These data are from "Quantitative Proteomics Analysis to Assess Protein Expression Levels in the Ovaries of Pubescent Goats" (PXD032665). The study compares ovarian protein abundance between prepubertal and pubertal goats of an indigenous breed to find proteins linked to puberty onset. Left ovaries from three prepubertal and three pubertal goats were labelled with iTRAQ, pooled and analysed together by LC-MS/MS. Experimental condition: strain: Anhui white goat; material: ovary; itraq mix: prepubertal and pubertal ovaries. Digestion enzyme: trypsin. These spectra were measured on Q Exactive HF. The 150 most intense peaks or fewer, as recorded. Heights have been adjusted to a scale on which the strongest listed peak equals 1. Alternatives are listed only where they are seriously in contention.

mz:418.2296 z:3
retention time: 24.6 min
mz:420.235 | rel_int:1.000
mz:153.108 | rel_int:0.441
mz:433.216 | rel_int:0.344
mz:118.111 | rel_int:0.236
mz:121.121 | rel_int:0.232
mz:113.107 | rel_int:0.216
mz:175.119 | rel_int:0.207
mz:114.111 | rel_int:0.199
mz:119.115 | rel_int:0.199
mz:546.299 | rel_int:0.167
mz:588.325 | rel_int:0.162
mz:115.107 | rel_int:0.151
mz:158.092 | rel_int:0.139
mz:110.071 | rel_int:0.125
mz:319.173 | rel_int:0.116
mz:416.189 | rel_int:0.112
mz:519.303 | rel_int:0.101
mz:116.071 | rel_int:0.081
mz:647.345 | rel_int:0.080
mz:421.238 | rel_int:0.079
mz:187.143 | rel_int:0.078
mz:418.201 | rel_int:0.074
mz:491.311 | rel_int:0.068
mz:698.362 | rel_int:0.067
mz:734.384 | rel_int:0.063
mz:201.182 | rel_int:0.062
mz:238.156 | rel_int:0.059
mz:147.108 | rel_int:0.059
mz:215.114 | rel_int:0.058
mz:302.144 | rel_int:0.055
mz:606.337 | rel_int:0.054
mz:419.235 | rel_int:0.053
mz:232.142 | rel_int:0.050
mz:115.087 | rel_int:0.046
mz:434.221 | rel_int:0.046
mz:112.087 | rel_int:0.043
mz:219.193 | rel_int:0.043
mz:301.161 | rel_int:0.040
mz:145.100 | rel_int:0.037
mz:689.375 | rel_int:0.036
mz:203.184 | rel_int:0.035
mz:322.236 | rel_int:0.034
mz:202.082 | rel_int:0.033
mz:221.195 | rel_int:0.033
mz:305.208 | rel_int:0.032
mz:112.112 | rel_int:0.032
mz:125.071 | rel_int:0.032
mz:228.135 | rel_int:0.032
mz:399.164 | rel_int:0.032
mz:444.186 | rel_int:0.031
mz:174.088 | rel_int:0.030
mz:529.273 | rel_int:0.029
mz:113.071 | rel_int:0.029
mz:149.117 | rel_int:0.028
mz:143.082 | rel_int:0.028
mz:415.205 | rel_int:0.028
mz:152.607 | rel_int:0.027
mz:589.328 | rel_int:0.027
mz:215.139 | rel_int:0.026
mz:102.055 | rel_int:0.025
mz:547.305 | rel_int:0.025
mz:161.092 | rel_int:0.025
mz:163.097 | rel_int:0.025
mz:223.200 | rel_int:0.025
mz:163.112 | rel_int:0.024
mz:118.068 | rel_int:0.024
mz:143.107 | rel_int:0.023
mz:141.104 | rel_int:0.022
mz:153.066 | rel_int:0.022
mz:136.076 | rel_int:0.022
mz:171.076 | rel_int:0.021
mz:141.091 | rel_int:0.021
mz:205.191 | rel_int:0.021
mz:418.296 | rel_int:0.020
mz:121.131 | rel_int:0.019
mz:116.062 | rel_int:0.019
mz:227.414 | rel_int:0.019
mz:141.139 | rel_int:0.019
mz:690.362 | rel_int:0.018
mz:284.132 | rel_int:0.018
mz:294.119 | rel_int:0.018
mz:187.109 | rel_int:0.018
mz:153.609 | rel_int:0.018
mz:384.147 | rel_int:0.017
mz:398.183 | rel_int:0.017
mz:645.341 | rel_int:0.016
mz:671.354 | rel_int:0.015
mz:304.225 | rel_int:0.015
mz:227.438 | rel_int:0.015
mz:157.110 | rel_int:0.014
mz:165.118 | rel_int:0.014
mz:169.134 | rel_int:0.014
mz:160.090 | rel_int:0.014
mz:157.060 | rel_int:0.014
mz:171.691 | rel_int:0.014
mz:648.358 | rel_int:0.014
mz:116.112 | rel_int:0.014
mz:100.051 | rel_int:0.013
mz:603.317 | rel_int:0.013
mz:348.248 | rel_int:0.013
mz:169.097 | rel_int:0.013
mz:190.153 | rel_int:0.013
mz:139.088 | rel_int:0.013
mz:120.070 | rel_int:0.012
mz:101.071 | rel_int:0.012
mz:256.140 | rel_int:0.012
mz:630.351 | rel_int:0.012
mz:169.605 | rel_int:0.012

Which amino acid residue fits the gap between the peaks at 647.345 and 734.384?
The interval measures 87.039 and matches serine (S), residue mass 87.032.

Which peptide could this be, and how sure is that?
[iTRAQ8plex]-DVSTLNSGR
Assignment confidence: high
Next best: none close

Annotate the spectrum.
m/z 175.119: y1+
m/z 232.142: y2+
m/z 319.173: y3+
m/z 160.090: y3++
m/z 433.216: y4+
m/z 546.299: y5+
m/z 647.345: y6+
m/z 734.384: y7+
m/z 420.235: b1+
m/z 519.303: b2+
m/z 606.337: b3+
m/z 157.110: y1-H2O+
m/z 158.092: y1-NH3+
m/z 215.114: y2-NH3+
m/z 301.161: y3-H2O+
m/z 302.144: y3-NH3+
m/z 415.205: y4-H2O+
m/z 416.189: y4-NH3+
m/z 529.273: y5-NH3+
m/z 588.325: b3-H2O+
m/z 689.375: b4-H2O+
m/z 491.311: a2+
m/z 169.097: internal-VS-H2O
m/z 174.088: internal-NS-CO
m/z 187.109: internal-VS
m/z 187.143: internal-TL-CO
m/z 202.082: internal-NS
m/z 215.139: internal-TL
m/z 228.135: internal-LN
m/z 112.087: imm R-NH3
m/z 113.107: reporter
m/z 114.111: reporter
m/z 115.107: reporter
m/z 116.112: reporter
m/z 118.111: reporter
m/z 119.115: reporter
m/z 121.121: reporter
m/z 421.238: b1+ isotope
m/z 434.221: y4+ isotope
m/z 547.305: y5+ isotope
m/z 589.328: b3-H2O+ isotope

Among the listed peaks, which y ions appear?
y1, y2, y3, y4, y5, y6 and y7.

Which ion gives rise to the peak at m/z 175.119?
The ion y1+ accounts for m/z 175.119: the last residue (R), charge 1+.

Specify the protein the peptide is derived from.
Dolichyl-diphosphooligosaccharide--protein glycosyltransferase subunit 1 (A0A8C2RU68), residues 661 to 669; it is shared, with other genes numbering 2.

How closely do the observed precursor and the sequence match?
The calculated value is m/z 418.2315, and the resulting error is -4.5 ppm.